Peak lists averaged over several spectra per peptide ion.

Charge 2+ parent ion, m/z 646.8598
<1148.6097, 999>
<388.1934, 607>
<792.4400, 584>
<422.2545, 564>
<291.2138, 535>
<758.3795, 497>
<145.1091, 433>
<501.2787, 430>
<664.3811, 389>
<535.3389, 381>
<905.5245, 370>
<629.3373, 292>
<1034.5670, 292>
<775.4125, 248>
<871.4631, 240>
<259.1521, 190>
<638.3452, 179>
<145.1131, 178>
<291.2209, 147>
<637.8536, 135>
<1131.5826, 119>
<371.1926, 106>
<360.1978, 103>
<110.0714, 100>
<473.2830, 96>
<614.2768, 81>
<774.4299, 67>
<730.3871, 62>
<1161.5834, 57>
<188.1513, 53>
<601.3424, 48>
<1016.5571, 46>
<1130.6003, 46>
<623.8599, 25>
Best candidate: (+144.10)-NEIQEIMK(+144.10) - 99%
Theoretical neutral mass: 1291.7050 Da
Matched intensity: 79%
Backbone bonds with an ion: 7 of 7
Order not shown by the fragments: none
Peak labels:
- 388.1934: b2
- 792.4400: y5
- 422.2545: y2
- 291.2138: y1
- 758.3795: b5
- 145.1091: tag ion
- 501.2787: b3
- 664.3811: y4
- 535.3389: y3
- 905.5245: y6
- 629.3373: b4
- 1034.5670: y7
- 775.4125: y5-NH3
- 871.4631: b6
- 259.1521: b1
- 638.3452: p-NH3²⁺
- 637.8536: p-H2O²⁺
- 371.1926: internal-EIQ
- 360.1978: a2
- 473.2830: a3
- 774.4299: y5-H2O
- 730.3871: a5
- 601.3424: a4
- 1016.5571: y7-H2O

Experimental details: The sample comes from Plasmodium falciparum. The data were collected using HCD fragmentation.